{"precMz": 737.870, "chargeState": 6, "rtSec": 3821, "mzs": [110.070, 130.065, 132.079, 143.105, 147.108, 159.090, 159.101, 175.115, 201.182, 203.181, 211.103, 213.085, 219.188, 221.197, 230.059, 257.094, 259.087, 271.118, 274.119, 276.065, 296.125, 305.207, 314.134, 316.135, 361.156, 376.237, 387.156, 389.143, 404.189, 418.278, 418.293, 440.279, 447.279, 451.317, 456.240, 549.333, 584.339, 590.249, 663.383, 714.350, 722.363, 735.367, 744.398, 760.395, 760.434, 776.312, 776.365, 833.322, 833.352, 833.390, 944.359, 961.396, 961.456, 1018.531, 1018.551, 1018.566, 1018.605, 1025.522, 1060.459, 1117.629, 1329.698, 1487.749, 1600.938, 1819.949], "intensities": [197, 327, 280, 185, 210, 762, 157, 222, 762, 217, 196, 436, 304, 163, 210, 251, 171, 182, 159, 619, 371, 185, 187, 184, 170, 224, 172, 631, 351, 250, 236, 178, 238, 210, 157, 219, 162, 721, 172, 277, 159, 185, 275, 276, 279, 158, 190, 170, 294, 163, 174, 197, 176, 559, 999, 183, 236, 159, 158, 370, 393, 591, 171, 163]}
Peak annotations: 159.090 imm. W, 590.249 y5, 389.143 internal WSD, 1487.749 b11, 1329.698 b9, 296.125 internal PTD-H2O, 1117.629 b7, 404.189 y3, 833.352 y7, 744.398 b11^2+, 418.293 b1, 175.115 y1, 549.333 b2, 961.396 y8, 314.134 internal PTD, 1018.566 b6, 387.156 y3-NH3, 776.312 y6, 1060.459 y9
Sequence: [iTRAQ8plex]-IMRPTDVPDTGLLC[Carbamidomethyl]DLLWSDPDK[iTRAQ8plex]DVQGWGENDR
Confidence: 0.90
Modifications: an iTRAQ 8-plex tag on the N-terminus, carbamidomethylation on C14 and an iTRAQ 8-plex tag on K23
Theoretical neutral mass: 4421.1881 Da
Share of listed intensity explained: 36%
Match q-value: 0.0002
Order taken from the database: R3-D6, P8-D9, T10-G11, L12-D24, G29-E30, N31-D32

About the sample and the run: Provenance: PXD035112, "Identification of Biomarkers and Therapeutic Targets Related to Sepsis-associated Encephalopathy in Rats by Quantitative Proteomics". Species of origin: Rattus norvegicus. The protease here was trypsin. Instrument for these spectra: TripleTOF 5600.